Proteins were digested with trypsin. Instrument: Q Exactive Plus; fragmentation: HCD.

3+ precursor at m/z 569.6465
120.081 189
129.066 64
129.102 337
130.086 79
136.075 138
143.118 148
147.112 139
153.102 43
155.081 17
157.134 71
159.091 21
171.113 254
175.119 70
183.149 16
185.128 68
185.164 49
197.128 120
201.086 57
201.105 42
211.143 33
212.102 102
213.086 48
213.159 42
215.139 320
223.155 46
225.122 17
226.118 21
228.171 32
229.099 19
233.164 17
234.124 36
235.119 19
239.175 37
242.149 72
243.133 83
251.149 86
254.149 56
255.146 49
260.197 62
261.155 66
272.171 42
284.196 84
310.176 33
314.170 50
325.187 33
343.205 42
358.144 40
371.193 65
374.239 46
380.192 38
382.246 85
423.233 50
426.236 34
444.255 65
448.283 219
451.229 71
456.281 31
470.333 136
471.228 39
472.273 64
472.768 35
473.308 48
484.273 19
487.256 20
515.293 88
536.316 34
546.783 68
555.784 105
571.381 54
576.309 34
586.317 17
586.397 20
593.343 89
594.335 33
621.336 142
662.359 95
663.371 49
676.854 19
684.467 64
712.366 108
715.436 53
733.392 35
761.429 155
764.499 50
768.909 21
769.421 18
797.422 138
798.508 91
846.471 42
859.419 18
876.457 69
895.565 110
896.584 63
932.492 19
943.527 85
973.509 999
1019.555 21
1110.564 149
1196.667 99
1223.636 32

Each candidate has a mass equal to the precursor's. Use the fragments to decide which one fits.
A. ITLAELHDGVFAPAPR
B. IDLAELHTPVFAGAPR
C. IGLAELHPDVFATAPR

C - IGLAELHPDVFATAPR. How many b and y ions match? 5 for A, 4 for B and 20 for C.

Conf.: almost certain, 99%
Annotated peaks: {"y1": 175.119, "y2": 272.171, "y3": 343.205, "y4": 444.255, "y5": 515.293, "y6": 662.359, "y7": 761.429, "y8": 876.457, "y9": 973.509, "y9^2": 487.256, "y10": 1110.564, "y10^2": 555.784, "y11": 1223.636, "y12^2": 676.854, "y13^2": 712.366, "y14^2": 768.909, "y15^2": 797.422, "b2": 171.113, "b3": 284.196, "b5": 484.273, "y2-NH3": 255.146, "y8-NH3": 859.419, "y10-H2O^2": 546.783, "b2-H2O": 153.102, "a2": 143.118, "a5": 456.281, "GLA internal": 242.149, "LAE internal": 314.170, "GLAE internal": 371.193, "ELH internal": 380.192, "AELH internal": 451.229, "imm(F)": 120.081}
Probable second peptide in the scan: VAIVKPGVPMEIVLNK, 3+, precursor 569.68. Ions: y1 147.112, y2 261.155, y3 374.239, y4 473.308, y6 715.436, b8 764.499, y7 846.471, y8 943.527, y11 1196.667